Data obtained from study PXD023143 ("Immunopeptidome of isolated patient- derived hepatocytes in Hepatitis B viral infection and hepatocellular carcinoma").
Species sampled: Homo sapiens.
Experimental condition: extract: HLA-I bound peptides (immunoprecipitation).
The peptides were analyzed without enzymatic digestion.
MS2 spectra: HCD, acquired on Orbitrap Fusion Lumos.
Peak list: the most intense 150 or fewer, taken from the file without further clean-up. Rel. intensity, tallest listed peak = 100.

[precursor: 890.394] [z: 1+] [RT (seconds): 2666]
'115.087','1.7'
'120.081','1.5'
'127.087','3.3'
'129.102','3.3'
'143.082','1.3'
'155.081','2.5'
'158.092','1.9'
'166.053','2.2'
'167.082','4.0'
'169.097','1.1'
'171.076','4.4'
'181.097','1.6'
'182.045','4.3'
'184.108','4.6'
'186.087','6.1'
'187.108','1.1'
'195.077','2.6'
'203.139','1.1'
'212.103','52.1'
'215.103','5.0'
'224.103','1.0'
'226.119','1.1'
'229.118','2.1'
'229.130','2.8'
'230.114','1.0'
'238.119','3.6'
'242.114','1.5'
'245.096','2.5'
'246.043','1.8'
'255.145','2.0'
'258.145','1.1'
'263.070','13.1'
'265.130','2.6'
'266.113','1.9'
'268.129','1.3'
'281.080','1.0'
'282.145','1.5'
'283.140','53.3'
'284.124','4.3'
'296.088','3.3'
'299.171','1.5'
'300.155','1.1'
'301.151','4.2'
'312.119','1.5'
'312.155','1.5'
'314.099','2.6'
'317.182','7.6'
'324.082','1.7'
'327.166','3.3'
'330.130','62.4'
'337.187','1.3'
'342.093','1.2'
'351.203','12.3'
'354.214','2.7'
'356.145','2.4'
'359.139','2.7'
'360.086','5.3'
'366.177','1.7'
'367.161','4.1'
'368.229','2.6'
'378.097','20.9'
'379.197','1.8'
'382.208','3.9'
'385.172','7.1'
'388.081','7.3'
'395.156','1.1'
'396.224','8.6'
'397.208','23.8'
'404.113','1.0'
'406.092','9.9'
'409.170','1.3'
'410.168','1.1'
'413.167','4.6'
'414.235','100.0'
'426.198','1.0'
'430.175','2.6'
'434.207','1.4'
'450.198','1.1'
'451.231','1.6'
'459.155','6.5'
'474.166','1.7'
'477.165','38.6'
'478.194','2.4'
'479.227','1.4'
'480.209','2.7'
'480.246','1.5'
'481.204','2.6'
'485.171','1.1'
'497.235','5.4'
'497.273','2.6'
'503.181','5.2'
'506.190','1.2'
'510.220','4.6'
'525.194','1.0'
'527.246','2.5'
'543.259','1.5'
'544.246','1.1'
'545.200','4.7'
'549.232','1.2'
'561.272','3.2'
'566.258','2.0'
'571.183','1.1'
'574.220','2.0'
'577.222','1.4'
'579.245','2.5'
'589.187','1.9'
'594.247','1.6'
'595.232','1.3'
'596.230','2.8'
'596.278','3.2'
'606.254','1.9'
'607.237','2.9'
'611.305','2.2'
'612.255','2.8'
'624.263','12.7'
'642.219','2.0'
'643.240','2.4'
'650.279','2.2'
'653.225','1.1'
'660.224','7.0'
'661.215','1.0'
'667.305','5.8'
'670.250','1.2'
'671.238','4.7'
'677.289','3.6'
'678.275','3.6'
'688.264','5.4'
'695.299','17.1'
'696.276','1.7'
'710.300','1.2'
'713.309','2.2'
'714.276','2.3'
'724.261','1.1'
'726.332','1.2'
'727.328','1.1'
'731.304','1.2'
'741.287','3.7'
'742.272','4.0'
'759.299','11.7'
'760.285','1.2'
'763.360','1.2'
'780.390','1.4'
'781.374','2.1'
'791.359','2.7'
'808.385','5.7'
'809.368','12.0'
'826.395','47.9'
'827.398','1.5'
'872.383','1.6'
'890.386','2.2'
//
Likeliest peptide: VDDM[+15.9949]PNAL
Confidence: high, 99%
PTMs: oxidation on M4 | Monoisotopic mass: 889.3851 Da | Bonds covered: 6 of 7 | From protein: Hemoglobin subunit alpha (HBA1, P69905) | Protein positions: 74-81 | Protein's organism: Homo sapiens | Measured neutral mass: 889.387 Da | Stretches of unproven order: V1-D2
Labelled peaks:
y4: 414.235
b3: 330.130
int(PNA): 283.140
precursor-CH4SO: 826.395
b4: 477.165
y4-NH3: 397.208
int(DDM[+15.9949]): 378.097
b7-CH4SO: 695.299
b6-CH4SO: 624.263
b7: 759.299
y4-H2O: 396.224
y3: 317.182
b4-H2O: 459.155
b6: 688.264
b2: 215.103
b6-NH3: 671.238
b4-CH4SO: 413.167
b5-CH4SO: 510.220
b7-NH3: 742.272
b7-H2O: 741.287
y5: 561.272
int(M[+15.9949]PN): 359.139
y5-CH4SO: 497.273
int(M[+15.9949]PNA): 430.175
b5: 574.220
int(DM[+15.9949]PN): 474.166
precursor-H2O: 872.383
y3-H2O: 299.171
precursor-CH4SO+i: 827.398
a7: 731.304
b6-H2O: 670.250
y7-CH4SO: 727.328
a2: 187.108
y2: 203.139
y5-NH3: 544.246